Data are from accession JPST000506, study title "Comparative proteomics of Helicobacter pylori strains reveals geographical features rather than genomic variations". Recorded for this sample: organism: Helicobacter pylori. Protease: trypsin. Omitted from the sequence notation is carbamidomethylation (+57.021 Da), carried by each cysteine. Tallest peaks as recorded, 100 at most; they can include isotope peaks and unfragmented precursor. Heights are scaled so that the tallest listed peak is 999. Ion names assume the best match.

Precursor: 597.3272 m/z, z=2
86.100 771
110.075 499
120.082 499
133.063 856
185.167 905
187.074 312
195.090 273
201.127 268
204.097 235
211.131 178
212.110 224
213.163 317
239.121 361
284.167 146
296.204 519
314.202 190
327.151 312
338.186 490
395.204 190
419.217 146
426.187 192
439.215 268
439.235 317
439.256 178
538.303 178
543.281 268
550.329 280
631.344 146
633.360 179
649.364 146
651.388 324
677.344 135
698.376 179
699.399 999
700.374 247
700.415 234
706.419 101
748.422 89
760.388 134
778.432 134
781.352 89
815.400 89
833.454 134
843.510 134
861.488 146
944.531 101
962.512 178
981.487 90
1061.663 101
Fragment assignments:
ion	m/z
y1	133.06
y2	204.10
y5	543.28
y9	981.49
b2	213.16
b3	314.20
b5	550.33
b6	651.39
b7	748.42
y2-NH3	187.07
b6-H2O	633.36
b8-H2O	843.51
a2	185.17
Putative peptide: LVTVHTPIEAN 99%
Modified residues: none; Elemental formula: C53H88N14O17; Error: -4.5 ppm; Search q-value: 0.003; From protein: Urease subunit alpha (ureA, P14916); Residues: 93-103; Species: Helicobacter pylori; Precursor neutral mass: 1192.640 Da; Order taken from the database: L1-V2, V4-H5, I8-E9